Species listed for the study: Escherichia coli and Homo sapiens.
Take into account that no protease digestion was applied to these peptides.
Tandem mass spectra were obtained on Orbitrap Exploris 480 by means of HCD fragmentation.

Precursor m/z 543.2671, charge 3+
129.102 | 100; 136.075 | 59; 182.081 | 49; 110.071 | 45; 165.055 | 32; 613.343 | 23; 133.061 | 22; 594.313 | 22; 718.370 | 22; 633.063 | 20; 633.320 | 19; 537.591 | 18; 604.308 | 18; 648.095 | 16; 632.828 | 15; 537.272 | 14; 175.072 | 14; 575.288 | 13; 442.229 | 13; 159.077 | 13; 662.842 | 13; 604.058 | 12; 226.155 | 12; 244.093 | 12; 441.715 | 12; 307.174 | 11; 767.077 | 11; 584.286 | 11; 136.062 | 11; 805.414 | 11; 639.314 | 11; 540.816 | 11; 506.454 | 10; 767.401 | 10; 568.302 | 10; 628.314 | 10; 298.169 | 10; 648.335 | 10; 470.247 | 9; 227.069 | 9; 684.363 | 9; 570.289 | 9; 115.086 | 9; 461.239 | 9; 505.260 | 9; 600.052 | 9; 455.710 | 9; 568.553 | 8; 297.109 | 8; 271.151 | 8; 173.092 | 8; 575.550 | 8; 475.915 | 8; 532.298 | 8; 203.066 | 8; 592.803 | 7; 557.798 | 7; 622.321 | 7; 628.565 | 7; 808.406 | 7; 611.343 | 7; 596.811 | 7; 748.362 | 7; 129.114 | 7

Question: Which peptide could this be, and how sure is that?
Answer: DSTHGKFHGTVKAEN
Match confidence: 99%

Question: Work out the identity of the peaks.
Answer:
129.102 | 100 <?>; 136.075 | 59 <?>; 182.081 | 49 <?>; 110.071 | 45 <imm H>; 165.055 | 32 <?>; 613.343 | 23 <?>; 133.061 | 22 <y1>; 594.313 | 22 <y11^2+>; 718.370 | 22 <y7>; 633.063 | 20 <?>; 633.320 | 19 <?>; 537.591 | 18 <precursor-NH3^3+>; 604.308 | 18 <?>; 648.095 | 16 <?>; 632.828 | 15 <?>; 537.272 | 14 <precursor-H2O^3+>; 175.072 | 14 <a2>; 575.288 | 13 <?>; 442.229 | 13 <y12^3+>; 159.077 | 13 <?>; 662.842 | 13 <y12^2+>; 604.058 | 12 <?>; 226.155 | 12 <?>; 244.093 | 12 <y2-H2O>; 441.715 | 12 <?>; 307.174 | 11 <?>; 767.077 | 11 <?>; 584.286 | 11 <b11^2+>; 136.062 | 11 <?>; 805.414 | 11 <?>; 639.314 | 11 <b12-H2O^2+>; 540.816 | 11 <?>; 506.454 | 10 <?>; 767.401 | 10 <?>; 568.302 | 10 <?>; 628.314 | 10 <?>; 298.169 | 10 <?>; 648.335 | 10 <b12^2+>; 470.247 | 9 <int(HGKF)>; 227.069 | 9 <?>; 684.363 | 9 <?>; 570.289 | 9 <?>; 115.086 | 9 <?>; 461.239 | 9 <y4>; 505.260 | 9 <?>; 600.052 | 9 <?>; 455.710 | 9 <b8^2+>; 568.553 | 8 <?>; 297.109 | 8 <?>; 271.151 | 8 <?>; 173.092 | 8 <?>; 575.550 | 8 <?>; 475.915 | 8 <y13^3+>; 532.298 | 8 <?>; 203.066 | 8 <b2>; 592.803 | 7 <?>; 557.798 | 7 <?>; 622.321 | 7 <?>; 628.565 | 7 <?>; 808.406 | 7 <?>; 611.343 | 7 <?>; 596.811 | 7 <?>; 748.362 | 7 <b14^2+>; 129.114 | 7 <?>